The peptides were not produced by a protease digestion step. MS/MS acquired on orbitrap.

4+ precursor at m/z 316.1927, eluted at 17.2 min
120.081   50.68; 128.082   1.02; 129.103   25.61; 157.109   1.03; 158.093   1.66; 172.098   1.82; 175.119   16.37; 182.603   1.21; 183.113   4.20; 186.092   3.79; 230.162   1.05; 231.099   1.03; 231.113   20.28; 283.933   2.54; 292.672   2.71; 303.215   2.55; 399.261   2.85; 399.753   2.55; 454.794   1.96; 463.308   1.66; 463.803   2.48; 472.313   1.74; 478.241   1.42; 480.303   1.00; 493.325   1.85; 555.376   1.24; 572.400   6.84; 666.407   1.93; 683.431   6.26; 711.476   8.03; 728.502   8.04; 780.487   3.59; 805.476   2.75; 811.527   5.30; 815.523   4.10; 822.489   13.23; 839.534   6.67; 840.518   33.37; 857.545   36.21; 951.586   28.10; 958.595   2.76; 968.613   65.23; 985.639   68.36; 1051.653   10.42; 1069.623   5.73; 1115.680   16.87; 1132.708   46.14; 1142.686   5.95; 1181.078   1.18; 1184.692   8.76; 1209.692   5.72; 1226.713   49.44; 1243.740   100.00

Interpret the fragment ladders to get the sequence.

In neutral form, the 4+ precursor at m/z 316.1927 has a mass of 1260.742 Da.

y-ion ladder, read starting at the C-terminus, from H2O plus a proton (19.018):
y1 175.119: +156.101 = R
y2 303.215: +128.096 = K
y4 572.400: +269.185 = a gap, perhaps L/I + R
y5 728.502: +156.102 = R
y6 857.545: +129.043 = E
y7 985.639: +128.094 = K
y8 1132.708: +147.069 = F
Delta mass, final y ion to intact peptide (MH+): 129.04 = E

That gives EFKER[gap 269.185]KR; these steps do not settle the rest.

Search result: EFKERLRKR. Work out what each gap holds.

269.185: LR, 269.185 by calculation
Peptide mass: 1260.741 Da (calculated).

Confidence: 99%
Interpreted peaks: 120.081: imm(F), 157.109: y(1)-H2O, 158.093: y(1)-NH3, 175.119: y(1), 230.162: y(3)^2, 283.933: y(8)^4, 303.215: y(2), 493.325: y(7)^2, 555.376: y(4)-NH3, 572.400: y(4), 711.476: y(5)-NH3, 728.502: y(5), 839.534: y(6)-H2O, 840.518: y(6)-NH3, 857.545: y(6), 968.613: y(7)-NH3, 985.639: y(7), 1069.623: b(8)-H2O, 1115.680: y(8)-NH3, 1132.708: y(8)